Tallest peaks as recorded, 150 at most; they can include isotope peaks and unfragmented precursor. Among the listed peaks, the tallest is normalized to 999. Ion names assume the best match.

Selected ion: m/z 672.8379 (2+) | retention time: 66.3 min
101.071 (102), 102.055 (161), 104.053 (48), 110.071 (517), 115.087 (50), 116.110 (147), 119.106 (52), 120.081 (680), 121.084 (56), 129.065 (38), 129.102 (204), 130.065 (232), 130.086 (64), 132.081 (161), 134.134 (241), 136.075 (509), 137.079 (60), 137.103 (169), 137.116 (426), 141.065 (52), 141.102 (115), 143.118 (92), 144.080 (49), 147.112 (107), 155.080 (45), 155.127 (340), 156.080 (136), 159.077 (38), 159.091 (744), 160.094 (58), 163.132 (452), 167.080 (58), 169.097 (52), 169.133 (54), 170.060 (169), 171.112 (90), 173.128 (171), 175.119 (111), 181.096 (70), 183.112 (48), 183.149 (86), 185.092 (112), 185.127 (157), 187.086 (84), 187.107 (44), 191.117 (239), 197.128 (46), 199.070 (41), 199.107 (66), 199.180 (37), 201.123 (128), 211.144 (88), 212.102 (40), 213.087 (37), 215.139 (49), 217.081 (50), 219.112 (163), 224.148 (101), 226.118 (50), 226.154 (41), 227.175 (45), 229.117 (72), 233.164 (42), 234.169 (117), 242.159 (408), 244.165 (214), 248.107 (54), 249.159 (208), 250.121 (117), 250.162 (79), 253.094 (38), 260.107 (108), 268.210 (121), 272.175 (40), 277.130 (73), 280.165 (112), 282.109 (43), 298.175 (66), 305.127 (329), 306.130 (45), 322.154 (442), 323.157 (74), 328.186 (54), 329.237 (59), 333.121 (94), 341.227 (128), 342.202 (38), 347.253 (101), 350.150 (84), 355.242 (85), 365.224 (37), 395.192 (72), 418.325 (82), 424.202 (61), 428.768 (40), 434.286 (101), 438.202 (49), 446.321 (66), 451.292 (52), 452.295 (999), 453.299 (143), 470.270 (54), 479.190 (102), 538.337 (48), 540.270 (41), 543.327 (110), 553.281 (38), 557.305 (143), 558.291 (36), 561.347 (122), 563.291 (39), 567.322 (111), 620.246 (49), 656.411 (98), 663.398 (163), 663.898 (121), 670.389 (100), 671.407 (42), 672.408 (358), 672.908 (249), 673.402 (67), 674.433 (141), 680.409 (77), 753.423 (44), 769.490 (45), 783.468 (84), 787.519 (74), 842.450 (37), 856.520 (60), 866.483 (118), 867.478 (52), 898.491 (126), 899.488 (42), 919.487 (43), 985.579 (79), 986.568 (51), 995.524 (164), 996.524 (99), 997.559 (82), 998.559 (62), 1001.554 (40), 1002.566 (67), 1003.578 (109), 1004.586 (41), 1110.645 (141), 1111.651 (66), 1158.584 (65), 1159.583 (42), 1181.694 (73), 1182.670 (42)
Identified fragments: 155.127 (y1 +K(+8)); 268.210 (y2 +I); 355.242 (y3 +S); 452.295 (y4 +P); 567.322 (y5 +D); 680.409 (y6 +L); 866.483 (y7 +W); 995.524 (y8 +E); 1158.584 (y9 +Y); 350.150 (b2 +WY); 479.190 (b3 +E); 137.116 (y1-H2O); 434.286 (y4-H2O); 322.154 (a2); 280.165 (int. PSI-H2O); 298.175 (int. PSI); 102.055 (imm(E)); 136.075 (imm(Y)); 159.091 (imm(W)); 137.079 (imm(Y) 13C); 160.094 (imm(W) 13C); 323.157 (a2 13C); 453.299 (y4 13C); 996.524 (y8 13C); 1159.583 (y9 13C)
Interpretation: WYEWLDPSIK(+8)
Confidence: secure
Close rivals: none close
Mods: a heavy SILAC label on K10 | Molecular formula: C60[13C]6H89N11[15N]2O17 | Calculated monoisotopic mass: 1343.6641 Da | Precursor error: -2.1 ppm | Protein match: Cell division cycle 5-like protein (CDC5L, Q99459) | Species: Homo sapiens | Precursor neutral mass: 1343.661 Da

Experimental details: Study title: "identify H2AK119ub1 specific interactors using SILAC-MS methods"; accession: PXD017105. Sample species: Homo sapiens. Experimental condition: strain: HEK293T; material: nuclear extract pull-down; extract: mononucleosome pull-down, in-gel digest; bait: H2AK119ub1 mononucleosome and unmodified H2A mononucleosome mixed. Proteolysis was carried out with trypsin. Fragmentation: HCD; instrument: Q Exactive.